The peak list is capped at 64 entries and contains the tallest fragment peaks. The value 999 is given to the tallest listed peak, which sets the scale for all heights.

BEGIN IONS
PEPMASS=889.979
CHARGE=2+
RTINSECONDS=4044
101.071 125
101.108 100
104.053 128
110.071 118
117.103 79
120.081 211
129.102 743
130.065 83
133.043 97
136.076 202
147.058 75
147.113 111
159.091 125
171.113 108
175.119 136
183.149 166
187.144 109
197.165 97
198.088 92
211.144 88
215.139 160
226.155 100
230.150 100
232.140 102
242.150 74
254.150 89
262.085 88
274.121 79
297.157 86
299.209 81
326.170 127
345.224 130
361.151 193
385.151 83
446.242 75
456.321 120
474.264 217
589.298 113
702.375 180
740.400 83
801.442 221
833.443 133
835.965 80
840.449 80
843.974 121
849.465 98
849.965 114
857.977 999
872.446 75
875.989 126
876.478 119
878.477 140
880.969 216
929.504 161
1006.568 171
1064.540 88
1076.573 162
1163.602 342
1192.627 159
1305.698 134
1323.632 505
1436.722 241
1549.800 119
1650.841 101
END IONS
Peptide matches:
1) KTLLC(+57.02)SFQVLDELGR (near certain, 99%)
Formula: C78H131N21O24S
Bond coverage: 14 of 14
From protein: Cathepsin F (CTSF, Q9UBX1)
Protein positions: 102-116
Taxon: Homo sapiens
Precursor neutral mass: 1777.943 Da
Order taken from the database: none
Assignments: Q immonium 101.071 | a1 101.108 | F immonium 120.081 | C(cam) immonium 133.043 | y1 175.119 | b2 230.150 | y2 232.140 | y3 345.224 | internal LC(+57.02)S 361.151 | b4 456.321 | y4 474.264 | y5 589.298 | y6 702.375 | y7 801.442 | prec-18^2+ 880.969 | y8 929.504 | y9 1076.573 | y10 1163.602 | b11 1305.698 | y11 1323.632 | y12 1436.722 | y13 1549.800 | y14 1650.841

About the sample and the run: The sample was taken from Homo sapiens. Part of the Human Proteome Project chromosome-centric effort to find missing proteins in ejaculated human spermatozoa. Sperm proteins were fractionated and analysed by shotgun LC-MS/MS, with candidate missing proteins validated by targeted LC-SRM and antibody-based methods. Recorded for this sample: material: ejaculated spermatozoa. Proteins were subjected to digestion with trypsin. Note that fragmentation was by HCD.